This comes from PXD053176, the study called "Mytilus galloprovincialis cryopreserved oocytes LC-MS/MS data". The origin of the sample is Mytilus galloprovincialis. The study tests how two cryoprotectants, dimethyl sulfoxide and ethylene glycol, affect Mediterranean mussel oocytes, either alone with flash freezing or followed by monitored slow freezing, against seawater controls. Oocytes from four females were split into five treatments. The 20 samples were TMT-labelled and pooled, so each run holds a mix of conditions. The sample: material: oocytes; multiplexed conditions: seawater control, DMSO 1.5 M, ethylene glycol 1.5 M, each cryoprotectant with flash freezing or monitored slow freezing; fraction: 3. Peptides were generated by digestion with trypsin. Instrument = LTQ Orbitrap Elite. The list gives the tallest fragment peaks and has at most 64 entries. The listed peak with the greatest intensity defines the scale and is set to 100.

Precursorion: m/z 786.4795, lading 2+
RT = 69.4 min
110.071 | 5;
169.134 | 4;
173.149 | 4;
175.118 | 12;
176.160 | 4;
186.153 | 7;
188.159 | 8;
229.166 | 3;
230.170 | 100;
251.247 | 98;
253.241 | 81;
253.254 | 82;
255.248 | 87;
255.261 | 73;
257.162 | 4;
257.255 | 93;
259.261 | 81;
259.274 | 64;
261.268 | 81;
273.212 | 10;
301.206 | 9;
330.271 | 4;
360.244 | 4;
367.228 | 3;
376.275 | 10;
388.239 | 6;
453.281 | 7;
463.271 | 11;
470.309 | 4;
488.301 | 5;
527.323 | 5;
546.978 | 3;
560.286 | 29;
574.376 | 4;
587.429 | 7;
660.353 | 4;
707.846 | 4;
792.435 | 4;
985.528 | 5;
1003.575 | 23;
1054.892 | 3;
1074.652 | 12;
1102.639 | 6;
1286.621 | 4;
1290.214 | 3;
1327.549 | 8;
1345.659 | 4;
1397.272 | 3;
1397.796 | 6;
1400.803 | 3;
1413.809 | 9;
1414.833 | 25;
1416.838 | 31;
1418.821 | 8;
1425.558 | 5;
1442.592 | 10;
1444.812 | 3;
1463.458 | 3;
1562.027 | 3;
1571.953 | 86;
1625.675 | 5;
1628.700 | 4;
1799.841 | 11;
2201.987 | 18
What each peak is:
* 175.118 = y1
* 470.309 = y4
* 985.528 = y9
* 587.429 = b1
* 1003.575 = b5
* 1102.639 = b6
* 257.162 = y2-NH3
* 453.281 = y4-NH3
* 1074.652 = a6
* 1571.953 = precursor
* 230.170 = whole tag
Suggested sequence: (+229.16)-K(+229.16)AEESVPVVR [90%]
Elemental formula: C64[13C]8H124N16[15N]2O20 | Calculated mass: 1570.9448 Da | Mass error: -0.2 ppm | Matched intensity: 20% | Bond coverage: 4 of 9 | Protein: Uncharacterized protein (MGAL_10B016697, A0A8B6FPE6) | Organism: Mytilus galloprovincialis | Measured neutral mass: 1570.944 Da